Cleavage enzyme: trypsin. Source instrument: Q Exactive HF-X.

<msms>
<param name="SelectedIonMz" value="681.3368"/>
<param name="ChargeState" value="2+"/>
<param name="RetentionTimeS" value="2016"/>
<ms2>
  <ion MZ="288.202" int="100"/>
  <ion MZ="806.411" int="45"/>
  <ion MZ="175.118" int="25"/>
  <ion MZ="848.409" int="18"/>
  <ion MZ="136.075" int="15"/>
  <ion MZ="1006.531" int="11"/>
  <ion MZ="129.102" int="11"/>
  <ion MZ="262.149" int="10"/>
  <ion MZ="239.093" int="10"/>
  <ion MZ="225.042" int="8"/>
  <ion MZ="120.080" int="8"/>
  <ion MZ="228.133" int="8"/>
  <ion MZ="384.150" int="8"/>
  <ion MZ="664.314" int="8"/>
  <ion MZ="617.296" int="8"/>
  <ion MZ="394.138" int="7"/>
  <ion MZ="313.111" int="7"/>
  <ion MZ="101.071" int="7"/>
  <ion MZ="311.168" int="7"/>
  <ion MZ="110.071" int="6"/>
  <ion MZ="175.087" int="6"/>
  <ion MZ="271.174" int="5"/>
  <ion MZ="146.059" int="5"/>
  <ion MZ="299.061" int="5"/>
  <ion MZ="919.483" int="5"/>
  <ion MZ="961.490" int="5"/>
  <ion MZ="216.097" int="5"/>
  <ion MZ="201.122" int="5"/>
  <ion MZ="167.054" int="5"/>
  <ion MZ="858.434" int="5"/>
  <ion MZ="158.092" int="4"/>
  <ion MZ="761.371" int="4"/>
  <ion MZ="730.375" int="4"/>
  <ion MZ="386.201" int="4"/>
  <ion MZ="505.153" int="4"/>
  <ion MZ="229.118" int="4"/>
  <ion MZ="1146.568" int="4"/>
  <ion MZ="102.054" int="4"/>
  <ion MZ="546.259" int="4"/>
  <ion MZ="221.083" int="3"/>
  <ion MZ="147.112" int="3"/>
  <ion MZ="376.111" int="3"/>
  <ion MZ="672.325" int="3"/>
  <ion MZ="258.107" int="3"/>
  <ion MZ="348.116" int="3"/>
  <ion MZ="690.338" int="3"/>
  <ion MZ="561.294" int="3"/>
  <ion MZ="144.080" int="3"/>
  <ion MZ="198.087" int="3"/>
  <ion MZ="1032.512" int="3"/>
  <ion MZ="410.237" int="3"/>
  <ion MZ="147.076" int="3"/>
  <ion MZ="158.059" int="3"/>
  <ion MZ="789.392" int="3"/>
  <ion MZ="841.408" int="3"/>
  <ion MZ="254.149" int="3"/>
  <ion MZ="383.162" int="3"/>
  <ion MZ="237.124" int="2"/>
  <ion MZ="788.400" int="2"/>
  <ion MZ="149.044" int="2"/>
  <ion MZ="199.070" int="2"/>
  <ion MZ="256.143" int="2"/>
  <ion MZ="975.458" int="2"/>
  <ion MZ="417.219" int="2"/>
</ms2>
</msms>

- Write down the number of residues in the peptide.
  The peptide is 13 residues long.

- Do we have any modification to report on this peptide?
  No reportable modification.

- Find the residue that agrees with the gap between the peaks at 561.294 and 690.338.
  The residue matching the gap of 129.044 is glutamate (E), residue mass 129.043.

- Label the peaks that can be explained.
  175.118 → y1 +R
262.149 → y2 +S
561.294 → y5 +LAD
690.338 → y6 +E
761.371 → y7 +A
848.409 → y8 +S
961.490 → y9 +I
1032.512 → y10 +A
1146.568 → y11 +N
617.296 → y12²⁺ +S
216.097 → b2 +QS
672.325 → b7
158.092 → y1-NH3
198.087 → b2-H2O
199.070 → b2-NH3
313.111 → b3-NH3
383.162 → b4-H2O
384.150 → b4-NH3
101.071 → a1
386.201 → internal SNAI
102.054 → immonium E

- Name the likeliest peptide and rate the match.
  {"QSNAISAELADSR": "secure"}